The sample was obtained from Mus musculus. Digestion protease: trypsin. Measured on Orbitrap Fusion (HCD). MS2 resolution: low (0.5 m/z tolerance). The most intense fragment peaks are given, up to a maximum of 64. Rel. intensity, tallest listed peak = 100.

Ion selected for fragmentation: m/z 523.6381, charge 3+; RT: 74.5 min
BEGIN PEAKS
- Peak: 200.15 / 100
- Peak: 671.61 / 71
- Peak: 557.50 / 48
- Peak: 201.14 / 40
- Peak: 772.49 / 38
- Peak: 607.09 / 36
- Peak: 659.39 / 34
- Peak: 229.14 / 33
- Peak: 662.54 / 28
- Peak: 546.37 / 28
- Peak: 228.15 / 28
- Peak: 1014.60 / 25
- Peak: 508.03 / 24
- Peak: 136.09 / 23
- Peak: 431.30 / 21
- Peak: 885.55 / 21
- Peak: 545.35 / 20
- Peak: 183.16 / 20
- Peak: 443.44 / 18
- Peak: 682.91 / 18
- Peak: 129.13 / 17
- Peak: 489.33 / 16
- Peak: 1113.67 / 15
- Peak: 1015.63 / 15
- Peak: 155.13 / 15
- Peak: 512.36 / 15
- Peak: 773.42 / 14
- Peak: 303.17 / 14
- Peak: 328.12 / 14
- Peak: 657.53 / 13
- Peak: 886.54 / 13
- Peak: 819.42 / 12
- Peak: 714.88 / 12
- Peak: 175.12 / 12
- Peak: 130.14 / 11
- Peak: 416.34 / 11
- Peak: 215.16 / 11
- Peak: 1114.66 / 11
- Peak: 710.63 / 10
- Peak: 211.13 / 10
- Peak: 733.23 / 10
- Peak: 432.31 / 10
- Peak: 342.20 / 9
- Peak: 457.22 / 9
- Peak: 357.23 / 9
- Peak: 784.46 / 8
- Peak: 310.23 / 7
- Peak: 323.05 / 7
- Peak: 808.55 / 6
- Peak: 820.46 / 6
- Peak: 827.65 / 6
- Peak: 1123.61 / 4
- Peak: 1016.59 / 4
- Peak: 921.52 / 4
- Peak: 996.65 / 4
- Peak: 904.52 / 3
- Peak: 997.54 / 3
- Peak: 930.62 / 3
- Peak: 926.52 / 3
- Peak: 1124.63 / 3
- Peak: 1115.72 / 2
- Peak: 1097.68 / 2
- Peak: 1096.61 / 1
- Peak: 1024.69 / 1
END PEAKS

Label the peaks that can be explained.
175.12 = y(1) +R, 303.17 = y(3) +GA, 431.30 = y(4) +K, 546.37 = y(5) +D, 659.39 = y(6) +L, 772.49 = y(7) +L, 885.55 = y(8) +L, 443.44 = y(8) 2+, 1014.60 = y(9) +E, 508.03 = y(9) 2+, 1113.67 = y(10) +V, 557.50 = y(10) 2+, 607.09 = y(11) 2+ +V, 671.61 = y(12) 2+ +E, 228.15 = b(2) +NI, 357.23 = b(3) +E, 512.36 = b(9) 2+, 996.65 = y(9)-H2O, 211.13 = b(2)-NH3, 200.15 = a(2), 662.54 = b(12) 2+ or y(12)-H2O 2+, 773.42 = y(7) M+1, 886.54 = y(8) M+1, 1015.63 = y(9) M+1, 1114.66 = y(10) M+1

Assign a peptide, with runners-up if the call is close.
1) NIEVVELLLDKGAR	99%